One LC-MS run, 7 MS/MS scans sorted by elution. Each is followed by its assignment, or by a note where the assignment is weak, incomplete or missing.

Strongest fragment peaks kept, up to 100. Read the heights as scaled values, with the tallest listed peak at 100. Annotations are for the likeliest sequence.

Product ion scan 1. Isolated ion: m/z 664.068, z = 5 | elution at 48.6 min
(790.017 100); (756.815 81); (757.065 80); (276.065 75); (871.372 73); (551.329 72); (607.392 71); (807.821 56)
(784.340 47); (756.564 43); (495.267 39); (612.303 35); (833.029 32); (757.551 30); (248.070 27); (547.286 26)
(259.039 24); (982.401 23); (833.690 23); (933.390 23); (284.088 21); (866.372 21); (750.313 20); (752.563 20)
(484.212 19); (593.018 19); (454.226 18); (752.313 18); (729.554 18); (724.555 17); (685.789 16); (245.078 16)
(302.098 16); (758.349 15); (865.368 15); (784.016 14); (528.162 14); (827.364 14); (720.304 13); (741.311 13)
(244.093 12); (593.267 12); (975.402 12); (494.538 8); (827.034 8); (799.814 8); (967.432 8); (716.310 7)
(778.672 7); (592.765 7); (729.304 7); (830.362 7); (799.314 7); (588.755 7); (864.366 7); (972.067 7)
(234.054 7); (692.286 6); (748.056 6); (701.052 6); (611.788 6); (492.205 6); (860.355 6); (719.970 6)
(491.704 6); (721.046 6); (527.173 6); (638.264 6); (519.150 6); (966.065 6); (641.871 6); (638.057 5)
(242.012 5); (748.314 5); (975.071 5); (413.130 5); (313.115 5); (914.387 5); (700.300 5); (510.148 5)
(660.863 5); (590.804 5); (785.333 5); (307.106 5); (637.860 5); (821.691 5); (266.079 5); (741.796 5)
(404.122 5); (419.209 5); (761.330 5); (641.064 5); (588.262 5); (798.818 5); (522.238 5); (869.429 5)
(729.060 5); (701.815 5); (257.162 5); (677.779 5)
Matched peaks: 522.238 = y4, 716.310 = y6 +GH, 830.362 = y7 +N, 484.212 = y8++ +H, 685.789 = y11++ +C(+57.02)KD, 750.313 = y12++ +E, 807.821 = y13++ +D, 864.366 = y14++ +I, 719.970 = y17+++ +RC(+57.02)N, 790.017 = y19+++ +PL, 833.029 = y20+++ +E, 871.372 = y21+++ +D, 914.387 = y22+++ +E, 933.390 = y23+++ +G, 641.064 = y26^5 +C(+57.02)QD, 276.065 = b2 +DC(+57.02), 404.122 = b3 +Q, 519.150 = b4 +D, 257.162 = y2-H2O, 741.311 = y12-H2O++, 741.796 = y12-NH3++, 798.818 = y13-H2O++, 799.314 = y13-NH3++, 248.070 = a2, 284.088 = internal DGE-H2O, 302.098 = internal DGE, 720.304 = y17+++ 13C, 799.814 = y13-NH3++ 13C
Assignment: DC(+57.02)QDGEDEPLRC(+57.02)NIDEC(+57.02)KDHNGHC(+57.02)SQK
Probability correct: 99%
Other contenders: none close
Source protein: EGF-like domain-containing protein (NEMVEDRAFT_v1g60176, A7RXU8)
Stretches of unproven order: P9-L10, R11-N13, C17-D19, G22-H23, C24-K27

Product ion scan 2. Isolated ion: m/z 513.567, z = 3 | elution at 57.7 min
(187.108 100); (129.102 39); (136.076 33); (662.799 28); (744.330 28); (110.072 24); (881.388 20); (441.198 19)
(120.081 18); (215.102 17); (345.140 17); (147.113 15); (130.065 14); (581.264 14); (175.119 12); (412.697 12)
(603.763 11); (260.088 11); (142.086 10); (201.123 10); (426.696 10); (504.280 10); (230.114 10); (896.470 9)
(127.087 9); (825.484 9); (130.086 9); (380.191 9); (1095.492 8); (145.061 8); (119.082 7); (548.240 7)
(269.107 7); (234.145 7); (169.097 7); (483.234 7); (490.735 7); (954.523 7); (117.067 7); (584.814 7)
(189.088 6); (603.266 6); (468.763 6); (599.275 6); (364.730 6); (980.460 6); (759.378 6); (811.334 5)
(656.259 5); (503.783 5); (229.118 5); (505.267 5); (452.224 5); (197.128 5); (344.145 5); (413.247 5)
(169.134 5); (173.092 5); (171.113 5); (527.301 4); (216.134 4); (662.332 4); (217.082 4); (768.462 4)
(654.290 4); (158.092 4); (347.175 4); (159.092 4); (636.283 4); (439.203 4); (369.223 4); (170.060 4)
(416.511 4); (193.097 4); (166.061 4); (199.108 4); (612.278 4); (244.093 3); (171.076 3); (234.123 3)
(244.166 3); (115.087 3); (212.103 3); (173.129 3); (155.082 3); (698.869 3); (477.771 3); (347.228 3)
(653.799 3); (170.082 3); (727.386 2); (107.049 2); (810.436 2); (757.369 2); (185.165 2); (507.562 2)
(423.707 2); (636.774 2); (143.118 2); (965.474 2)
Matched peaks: 175.119 = y1 +R, 452.224 = y3 +NY, 581.264 = y4 +E, 744.330 = y5 +Y, 881.388 = y6 +H, 441.198 = y6++, 980.460 = y7 +V, 490.735 = y7++, 1095.492 = y8 +D, 548.240 = y8++, 612.278 = y9++ +Q, 662.799 = y10++ +T, 215.102 = b2 +DV, 158.092 = y1-NH3, 603.266 = y9-H2O++, 603.763 = y9-NH3++, 653.799 = y10-H2O++, 654.290 = y10-NH3++, 187.108 = a2, 507.562 = prec-H2O+++, 173.129 = internal VT-CO, 201.123 = internal VT, 212.103 = internal TQ-H2O, 230.114 = internal TQ, 244.093 = internal QD, 345.140 = internal TQD, 110.072 = immonium H, 136.076 = immonium Y
Assignment: DVTQDVHYENYR
Probability correct: 99%
Other contenders: none close
Source protein: Septin (NEMVEDRAFT_v1g239234, A7RLX3)
Stretches of unproven order: D1-V2, N10-Y11

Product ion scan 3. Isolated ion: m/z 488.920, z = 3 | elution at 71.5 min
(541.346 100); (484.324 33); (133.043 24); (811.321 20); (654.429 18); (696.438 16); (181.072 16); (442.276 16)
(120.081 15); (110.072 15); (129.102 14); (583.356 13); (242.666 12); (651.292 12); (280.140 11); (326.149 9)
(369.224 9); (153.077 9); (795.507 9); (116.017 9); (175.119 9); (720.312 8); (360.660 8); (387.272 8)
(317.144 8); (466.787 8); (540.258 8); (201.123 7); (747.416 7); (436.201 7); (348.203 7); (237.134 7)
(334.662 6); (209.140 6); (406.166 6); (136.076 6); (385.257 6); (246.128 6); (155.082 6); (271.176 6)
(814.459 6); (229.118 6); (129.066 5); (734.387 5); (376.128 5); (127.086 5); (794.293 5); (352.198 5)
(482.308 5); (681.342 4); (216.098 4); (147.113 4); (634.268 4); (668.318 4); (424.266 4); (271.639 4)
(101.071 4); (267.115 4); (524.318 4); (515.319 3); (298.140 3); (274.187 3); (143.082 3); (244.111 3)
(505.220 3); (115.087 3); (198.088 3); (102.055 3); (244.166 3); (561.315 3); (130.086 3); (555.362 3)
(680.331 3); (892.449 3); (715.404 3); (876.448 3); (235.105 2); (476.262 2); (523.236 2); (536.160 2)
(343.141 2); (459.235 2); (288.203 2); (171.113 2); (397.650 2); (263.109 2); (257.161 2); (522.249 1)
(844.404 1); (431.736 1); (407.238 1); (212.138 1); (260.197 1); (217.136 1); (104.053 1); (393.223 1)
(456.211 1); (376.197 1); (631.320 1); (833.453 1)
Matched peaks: 274.187 = y2 +RV, 387.272 = y3 +I, 484.324 = y4 +P, 242.666 = y4++, 541.346 = y5 +G, 271.176 = y5++, 654.429 = y6 +I, 814.459 = y7 +C(+57.02), 436.201 = b3 +KFC(+57.02), 523.236 = b4 +S, 651.292 = b5 +Q, 326.149 = b5++, 811.321 = b6 +C(+57.02), 406.166 = b6++, 257.161 = y2-NH3, 524.318 = y5-NH3, 505.220 = b4-H2O, 634.268 = b5-NH3, 317.144 = b5-H2O++, 794.293 = b6-NH3, 397.650 = b6-NH3++, 127.086 = internal GP-CO, 155.082 = internal GP, 171.113 = internal IG, 198.088 = internal SQ-H2O, 216.098 = internal SQ, 376.128 = internal C(+57.02)SQ, 424.266 = internal GPIR, 536.160 = internal C(+57.02)SQC(+57.02), 101.071 = immonium Q, 120.081 = immonium F, 133.043 = immonium C(cam)
Assignment: KFC(+57.02)SQC(+57.02)IGPIRV
Probability correct: 99%
Other contenders: none close
Source protein: ShKT domain-containing protein (NEMVEDRAFT_v1g241092, A7RW24)
Stretches of unproven order: K1-C3, R11-V12

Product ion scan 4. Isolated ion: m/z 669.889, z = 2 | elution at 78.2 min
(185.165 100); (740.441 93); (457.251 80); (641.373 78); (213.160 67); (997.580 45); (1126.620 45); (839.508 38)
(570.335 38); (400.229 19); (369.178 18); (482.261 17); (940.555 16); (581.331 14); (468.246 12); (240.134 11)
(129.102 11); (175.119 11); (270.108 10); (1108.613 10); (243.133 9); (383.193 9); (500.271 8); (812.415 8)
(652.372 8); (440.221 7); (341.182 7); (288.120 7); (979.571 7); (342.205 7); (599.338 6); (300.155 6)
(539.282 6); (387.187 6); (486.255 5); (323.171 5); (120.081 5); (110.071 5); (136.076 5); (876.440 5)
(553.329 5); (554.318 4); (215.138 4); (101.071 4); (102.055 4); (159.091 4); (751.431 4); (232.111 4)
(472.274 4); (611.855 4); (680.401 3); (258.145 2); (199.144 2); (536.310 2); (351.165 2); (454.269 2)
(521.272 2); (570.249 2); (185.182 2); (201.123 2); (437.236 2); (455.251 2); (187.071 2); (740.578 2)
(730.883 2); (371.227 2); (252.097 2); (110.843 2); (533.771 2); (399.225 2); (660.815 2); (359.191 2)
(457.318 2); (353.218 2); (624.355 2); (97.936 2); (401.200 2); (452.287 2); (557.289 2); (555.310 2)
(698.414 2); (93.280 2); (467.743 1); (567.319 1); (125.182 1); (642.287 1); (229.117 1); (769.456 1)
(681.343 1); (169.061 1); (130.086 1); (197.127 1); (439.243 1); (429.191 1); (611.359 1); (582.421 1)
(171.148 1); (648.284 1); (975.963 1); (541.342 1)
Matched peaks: 175.119 = y1 +R, 400.229 = y4 +PGA, 457.251 = y5 +G, 570.335 = y6 +I, 641.373 = y7 +A, 740.441 = y8 +V, 839.508 = y9 +V, 940.555 = y10 +T, 997.580 = y11 +G, 1126.620 = y12 +E, 213.160 = b2 +VL, 342.205 = b3 +E, 399.225 = b4 +G, 500.271 = b5 +T, 599.338 = b6 +V, 698.414 = b7 +V, 440.221 = y5-NH3, 979.571 = y11-H2O, 1108.613 = y12-H2O, 482.261 = b5-H2O, 581.331 = b6-H2O, 680.401 = b7-H2O, 751.431 = b8-H2O, 185.165 = a2, 371.227 = a4, 472.274 = a5, 169.061 = internal EG-H2O, 171.148 = internal VV-CO, 187.071 = internal EG, 199.144 = internal VV, 201.123 = internal TV, 215.138 = internal LE-CO, 240.134 = internal GTV-H2O, 243.133 = internal LE, 258.145 = internal GTV, 270.108 = internal EGT-H2O, 288.120 = internal EGT, 300.155 = internal LEG, 387.187 = internal EGTV, 401.200 = internal LEGT, 102.055 = immonium E
Assignment: VLEGTVVAIGPGAR
Probability correct: 99%
Other contenders: none close
Source protein: 10 kDa heat shock protein, mitochondrial (NEMVEDRAFT_v1g178050, A7RHS8)
Stretches of unproven order: V1-L2, P11-A13

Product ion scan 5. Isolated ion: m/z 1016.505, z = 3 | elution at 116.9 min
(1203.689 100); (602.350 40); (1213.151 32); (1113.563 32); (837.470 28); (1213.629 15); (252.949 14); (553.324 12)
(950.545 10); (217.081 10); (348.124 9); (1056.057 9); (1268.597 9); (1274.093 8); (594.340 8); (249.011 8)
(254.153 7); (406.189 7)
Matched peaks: 553.324 = y5, 837.470 = y8 +NGI, 950.545 = y9 +I, 1203.689 = y12 +PGV, 602.350 = y12++, 1213.151 = y22++, 217.081 = b2 +TD, 348.124 = b3 +M
Assignment: TDMFQTVDLYEKQNMPGVINGIHALGR
Probability correct: 90%
Other contenders: none close
Source protein: Transgelin (NEMVEDRAFT_v1g161196, A7RPC0)
Stretches of unproven order: T1-D2, F4-Q5, T6-M15, P16-V18, N20-I22, H23-R27

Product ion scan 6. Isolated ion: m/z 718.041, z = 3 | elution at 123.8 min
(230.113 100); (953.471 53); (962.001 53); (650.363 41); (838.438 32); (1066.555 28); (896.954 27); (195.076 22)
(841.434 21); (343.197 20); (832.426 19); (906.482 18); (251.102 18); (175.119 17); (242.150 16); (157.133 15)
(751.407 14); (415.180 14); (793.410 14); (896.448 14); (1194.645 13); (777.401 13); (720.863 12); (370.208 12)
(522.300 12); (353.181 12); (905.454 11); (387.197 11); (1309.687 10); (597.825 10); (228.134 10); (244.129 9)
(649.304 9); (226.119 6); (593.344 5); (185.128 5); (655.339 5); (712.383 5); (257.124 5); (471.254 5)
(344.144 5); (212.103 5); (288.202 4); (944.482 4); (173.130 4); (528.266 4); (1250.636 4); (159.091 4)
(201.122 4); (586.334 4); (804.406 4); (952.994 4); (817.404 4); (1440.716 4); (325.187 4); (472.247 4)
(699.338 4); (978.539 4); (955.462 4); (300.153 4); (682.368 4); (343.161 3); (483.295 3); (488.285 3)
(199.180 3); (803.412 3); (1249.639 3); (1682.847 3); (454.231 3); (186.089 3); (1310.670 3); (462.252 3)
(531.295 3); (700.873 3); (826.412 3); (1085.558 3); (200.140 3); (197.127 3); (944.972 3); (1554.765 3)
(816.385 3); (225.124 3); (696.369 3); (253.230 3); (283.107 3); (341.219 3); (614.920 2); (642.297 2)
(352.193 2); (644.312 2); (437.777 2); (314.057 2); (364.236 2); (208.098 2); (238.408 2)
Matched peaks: 175.119 = y1 +R, 288.202 = y2 +I, 522.300 = y4 +SF, 593.344 = y5 +A, 650.363 = y6 +G, 751.407 = y7 +T, 838.438 = y8 +S, 953.471 = y9 +D, 1066.555 = y10 +L, 1194.645 = y11 +K, 597.825 = y11++, 1309.687 = y12 +D, 655.339 = y12++, 1440.716 = y13 +M, 720.863 = y13++, 777.401 = y14++ +L, 841.434 = y15++ +Q, 905.454 = y16++ +Q, 962.001 = y17++ +L, 230.113 = b2 +TQ, 343.197 = b3 +L, 471.254 = b4 +Q, 832.426 = y15-H2O++, 896.448 = y16-H2O++, 896.954 = y16-NH3++, 952.994 = y17-H2O++, 212.103 = b2-H2O, 325.187 = b3-H2O, 454.231 = b4-NH3, 826.412 = b7-NH3, 242.150 = internal QL, 244.129 = internal DK, 257.124 = internal QQ, 370.208 = internal QLQ, 483.295 = internal LQQL
Assignment: TQLQQLMDKLDSTGASFIR
Probability correct: 99%
Other contenders: none close
Source protein: Uncharacterized protein (NEMVEDRAFT_v1g171362, A7SJR5)
Stretches of unproven order: T1-Q2, S16-F17

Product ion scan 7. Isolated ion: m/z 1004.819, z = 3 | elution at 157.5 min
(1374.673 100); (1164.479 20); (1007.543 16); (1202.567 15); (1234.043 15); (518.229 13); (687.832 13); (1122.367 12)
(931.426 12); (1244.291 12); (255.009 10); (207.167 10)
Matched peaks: 1374.673 = y12, 687.832 = y12++, 1164.479 = b10
Assignment: QMVVSDVM(+15.99)EEFLTIPAYEVLC(+57.02)NPSPK
Probability correct: 30%
Other contenders: QM(+15.99)VVSDVMEEFLTIPAYEVLC(+57.02)NPSPK (prob. 25%); another sequence or form (prob. 45%)

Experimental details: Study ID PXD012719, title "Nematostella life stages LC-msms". Species sampled: Nematostella vectensis. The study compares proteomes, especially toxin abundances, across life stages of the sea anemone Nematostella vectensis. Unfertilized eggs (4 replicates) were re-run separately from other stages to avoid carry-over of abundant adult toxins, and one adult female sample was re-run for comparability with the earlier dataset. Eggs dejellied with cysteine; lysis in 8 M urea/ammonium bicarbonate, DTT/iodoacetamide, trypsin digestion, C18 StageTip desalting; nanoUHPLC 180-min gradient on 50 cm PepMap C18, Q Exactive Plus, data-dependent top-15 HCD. Protease for the digest: trypsin. Fragmentation method: HCD.